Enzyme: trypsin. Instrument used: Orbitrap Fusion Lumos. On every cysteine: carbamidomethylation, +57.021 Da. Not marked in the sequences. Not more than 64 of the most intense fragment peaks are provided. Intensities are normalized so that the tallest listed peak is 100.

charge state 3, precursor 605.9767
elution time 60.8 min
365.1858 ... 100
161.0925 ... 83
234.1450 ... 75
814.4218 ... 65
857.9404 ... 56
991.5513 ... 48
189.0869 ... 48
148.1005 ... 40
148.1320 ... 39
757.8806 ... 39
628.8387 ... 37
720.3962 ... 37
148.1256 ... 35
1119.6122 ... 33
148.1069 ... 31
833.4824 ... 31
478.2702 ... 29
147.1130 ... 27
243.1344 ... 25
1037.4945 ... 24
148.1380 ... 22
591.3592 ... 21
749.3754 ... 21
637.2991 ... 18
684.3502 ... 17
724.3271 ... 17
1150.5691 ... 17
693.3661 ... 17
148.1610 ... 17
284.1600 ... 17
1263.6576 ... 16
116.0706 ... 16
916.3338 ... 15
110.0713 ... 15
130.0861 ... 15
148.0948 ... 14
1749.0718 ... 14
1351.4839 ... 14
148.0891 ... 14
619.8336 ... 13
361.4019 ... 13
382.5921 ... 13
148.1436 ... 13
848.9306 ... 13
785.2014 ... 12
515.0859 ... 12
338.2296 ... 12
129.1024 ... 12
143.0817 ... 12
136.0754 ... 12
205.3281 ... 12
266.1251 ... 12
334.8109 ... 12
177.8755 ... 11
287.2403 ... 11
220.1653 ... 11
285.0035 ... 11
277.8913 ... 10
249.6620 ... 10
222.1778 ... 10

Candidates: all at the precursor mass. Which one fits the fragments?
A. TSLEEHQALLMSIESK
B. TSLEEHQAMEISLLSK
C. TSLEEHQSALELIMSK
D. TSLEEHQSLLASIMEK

C, sequence TSLEEHQSALELIMSK. Looking at matched b and y ions, we get 10 for A, 10 for B, 15 for C and 9 for D.

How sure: 0.99
Explained peaks: {"110.0713": "H immonium", "129.1024": "y1-H2O", "130.0861": "y1-NH3", "147.1130": "y1", "161.0925": "a2", "189.0869": "b2", "234.1450": "y2", "243.1344": "internal LE", "266.1251": "internal HQ", "284.1600": "b3-H2O", "365.1858": "y3", "478.2702": "y4", "591.3592": "y5", "619.8336": "y11-H2O^2+", "628.8387": "y11^2+", "684.3502": "y12-H2O^2+", "693.3661": "y12^2+", "720.3962": "y6", "757.8806": "y13^2+", "814.4218": "y14^2+", "833.4824": "y7", "848.9306": "y15-H2O^2+", "857.9404": "y15^2+", "991.5513": "y9", "1119.6122": "y10"}